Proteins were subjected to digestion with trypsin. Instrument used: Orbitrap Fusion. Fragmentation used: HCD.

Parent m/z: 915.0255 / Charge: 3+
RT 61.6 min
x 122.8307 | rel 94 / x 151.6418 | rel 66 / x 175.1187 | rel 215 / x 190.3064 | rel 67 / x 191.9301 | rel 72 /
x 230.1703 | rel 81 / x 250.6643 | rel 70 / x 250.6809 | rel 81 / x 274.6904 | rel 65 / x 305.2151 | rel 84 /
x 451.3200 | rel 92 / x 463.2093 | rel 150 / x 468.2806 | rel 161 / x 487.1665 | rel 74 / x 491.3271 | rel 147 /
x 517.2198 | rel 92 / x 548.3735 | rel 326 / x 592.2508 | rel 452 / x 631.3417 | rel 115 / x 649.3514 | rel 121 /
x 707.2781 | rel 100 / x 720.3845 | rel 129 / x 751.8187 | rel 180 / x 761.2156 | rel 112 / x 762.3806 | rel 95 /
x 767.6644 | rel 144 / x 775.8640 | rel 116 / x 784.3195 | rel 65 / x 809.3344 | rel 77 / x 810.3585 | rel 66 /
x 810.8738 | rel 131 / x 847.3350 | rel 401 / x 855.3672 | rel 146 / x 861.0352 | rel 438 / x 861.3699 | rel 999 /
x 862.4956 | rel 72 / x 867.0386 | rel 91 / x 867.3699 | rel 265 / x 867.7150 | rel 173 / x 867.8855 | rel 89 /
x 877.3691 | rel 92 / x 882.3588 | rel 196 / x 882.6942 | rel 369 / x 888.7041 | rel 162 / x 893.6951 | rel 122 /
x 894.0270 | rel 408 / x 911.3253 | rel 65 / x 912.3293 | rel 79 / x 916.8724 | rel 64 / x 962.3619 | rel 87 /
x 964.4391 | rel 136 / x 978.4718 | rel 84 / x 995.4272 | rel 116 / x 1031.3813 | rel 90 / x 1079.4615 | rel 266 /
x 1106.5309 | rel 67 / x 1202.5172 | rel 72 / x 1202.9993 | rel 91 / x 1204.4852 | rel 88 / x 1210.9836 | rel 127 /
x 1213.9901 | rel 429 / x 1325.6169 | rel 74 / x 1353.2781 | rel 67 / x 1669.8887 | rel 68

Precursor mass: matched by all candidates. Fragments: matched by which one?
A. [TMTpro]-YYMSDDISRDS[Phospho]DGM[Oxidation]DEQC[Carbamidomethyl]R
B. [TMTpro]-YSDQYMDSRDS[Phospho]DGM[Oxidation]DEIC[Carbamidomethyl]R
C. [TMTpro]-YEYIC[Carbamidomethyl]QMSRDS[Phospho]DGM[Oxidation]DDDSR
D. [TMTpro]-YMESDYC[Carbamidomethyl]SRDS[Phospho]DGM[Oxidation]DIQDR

[TMTpro]-YYMSDDISRDS[Phospho]DGM[Oxidation]DEQC[Carbamidomethyl]R (A).

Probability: 85%
Also possible: [TMTpro]-YYMSDDIS[Phospho]RDSDGM[Oxidation]DEQC[Carbamidomethyl]R, probability 10%
Fragment annotation, taking the likeliest candidate: 592.2508: y4 | 847.3350: y7-CH4SO | 882.6942: parent-H3PO4 3+ 13C | 1079.4615: b6 | 175.1187: y1 | 882.3588: parent-H3PO4 3+ | 468.2806: b1 | 463.2093: y3 | 964.4391: b5 | 893.6951: parent-CH4SO 3+ | 775.8640: b10 2+ | 631.3417: b2 | 707.2781: y5 | 762.3806: b3 | 867.8855: b12-H3PO4 2+ | 962.3619: y8-CH4SO | 305.2151: whole tag | 911.3253: y7 | 916.8724: b12 2+